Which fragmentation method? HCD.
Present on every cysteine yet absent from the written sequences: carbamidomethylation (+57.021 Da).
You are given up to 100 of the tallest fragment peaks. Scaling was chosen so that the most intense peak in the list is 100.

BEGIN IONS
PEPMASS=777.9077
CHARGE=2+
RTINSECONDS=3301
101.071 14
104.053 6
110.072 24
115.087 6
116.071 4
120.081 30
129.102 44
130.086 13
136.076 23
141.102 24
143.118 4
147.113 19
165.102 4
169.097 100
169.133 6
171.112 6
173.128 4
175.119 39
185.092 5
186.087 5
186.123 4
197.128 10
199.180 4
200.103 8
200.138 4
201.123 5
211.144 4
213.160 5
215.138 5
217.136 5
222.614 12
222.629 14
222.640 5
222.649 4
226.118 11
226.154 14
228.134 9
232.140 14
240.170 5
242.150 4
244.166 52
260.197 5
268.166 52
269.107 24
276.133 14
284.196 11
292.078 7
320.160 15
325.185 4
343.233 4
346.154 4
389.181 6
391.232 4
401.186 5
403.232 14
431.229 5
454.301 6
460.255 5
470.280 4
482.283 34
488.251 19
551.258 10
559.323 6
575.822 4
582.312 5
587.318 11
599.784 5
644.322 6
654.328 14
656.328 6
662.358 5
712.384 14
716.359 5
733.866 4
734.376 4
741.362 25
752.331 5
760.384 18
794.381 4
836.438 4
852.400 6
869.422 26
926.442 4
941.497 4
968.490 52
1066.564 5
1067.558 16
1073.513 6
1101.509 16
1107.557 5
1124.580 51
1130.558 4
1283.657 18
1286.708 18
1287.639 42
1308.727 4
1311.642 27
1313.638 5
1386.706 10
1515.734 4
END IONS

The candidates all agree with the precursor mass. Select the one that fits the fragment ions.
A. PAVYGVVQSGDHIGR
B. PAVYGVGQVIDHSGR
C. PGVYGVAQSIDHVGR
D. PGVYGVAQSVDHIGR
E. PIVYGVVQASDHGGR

A, namely PAVYGVVQSGDHIGR. b and y ions matched: 17 for A, 13 for B, 2 for C, 4 for D and 4 for E.

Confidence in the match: confident, 99%
Peak labels: 169.097 [b2+], 268.166 [b3+], 968.490 [y9+], 1124.580 [y11+], 1287.639 [y12+], 175.119 [y1+], 482.283 [y4+], 869.422 [y8+], 741.362 [y7+], 110.072 [immonium H], 141.102 [a2+], 136.076 [immonium Y], 488.251 [b5+], 1067.558 [y10+], 320.160 [internal-VYG], 101.071 [immonium Q], 232.140 [y2+], 654.328 [y6+], 403.232 [a4+], 587.318 [b6+], 1386.706 [y13+], 228.134 [internal-VQ], 559.323 [a6+], 171.112 [internal-AV], 644.322 [y12++], 852.400 [y8-NH3+], 240.170 [a3+], 460.255 [a5+], 431.229 [b4+], 1107.557 [y11-NH3+], 200.138 [internal-VQ-CO], 143.118 [internal-AV-CO]